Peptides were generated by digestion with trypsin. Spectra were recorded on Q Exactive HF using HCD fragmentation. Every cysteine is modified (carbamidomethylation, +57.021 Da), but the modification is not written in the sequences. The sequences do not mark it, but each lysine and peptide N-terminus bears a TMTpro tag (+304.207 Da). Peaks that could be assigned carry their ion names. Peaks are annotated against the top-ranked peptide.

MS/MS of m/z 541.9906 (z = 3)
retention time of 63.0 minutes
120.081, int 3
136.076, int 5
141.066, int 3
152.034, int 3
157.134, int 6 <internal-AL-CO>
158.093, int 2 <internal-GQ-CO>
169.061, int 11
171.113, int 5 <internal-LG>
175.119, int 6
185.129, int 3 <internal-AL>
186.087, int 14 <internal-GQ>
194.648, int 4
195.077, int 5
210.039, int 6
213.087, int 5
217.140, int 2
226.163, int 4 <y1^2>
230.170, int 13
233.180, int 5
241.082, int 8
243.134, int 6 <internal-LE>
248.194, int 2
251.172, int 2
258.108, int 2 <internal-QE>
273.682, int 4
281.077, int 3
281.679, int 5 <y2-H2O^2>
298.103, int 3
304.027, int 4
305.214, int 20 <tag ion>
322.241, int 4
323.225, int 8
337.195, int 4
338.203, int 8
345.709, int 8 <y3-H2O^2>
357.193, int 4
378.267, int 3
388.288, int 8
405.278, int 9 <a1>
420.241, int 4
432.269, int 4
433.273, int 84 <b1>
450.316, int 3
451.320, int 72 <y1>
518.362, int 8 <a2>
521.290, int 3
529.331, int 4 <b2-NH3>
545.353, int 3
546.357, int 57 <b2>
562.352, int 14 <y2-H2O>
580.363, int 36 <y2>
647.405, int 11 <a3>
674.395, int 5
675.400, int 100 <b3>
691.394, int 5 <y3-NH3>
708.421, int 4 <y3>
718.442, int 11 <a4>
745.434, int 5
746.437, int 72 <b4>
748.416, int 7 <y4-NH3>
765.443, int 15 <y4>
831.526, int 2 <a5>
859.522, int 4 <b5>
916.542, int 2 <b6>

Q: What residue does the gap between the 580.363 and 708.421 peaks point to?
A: With a residue mass of 128.059, glutamine (Q) matches the gap of 128.058.

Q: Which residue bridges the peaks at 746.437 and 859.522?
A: Gap: 113.085 | Match: leucine or isoleucine (L/I) | Residue mass: 113.084

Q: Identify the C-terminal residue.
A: Lysine, written K.

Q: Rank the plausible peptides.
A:
* QLEALGQEK	almost certain, 99%

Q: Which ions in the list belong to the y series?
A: y1, y2, y3 and y4.

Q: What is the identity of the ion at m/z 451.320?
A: m/z 451.320 is due to y1, that is, the last residue (K), charge 1+.

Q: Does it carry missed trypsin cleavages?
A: None present.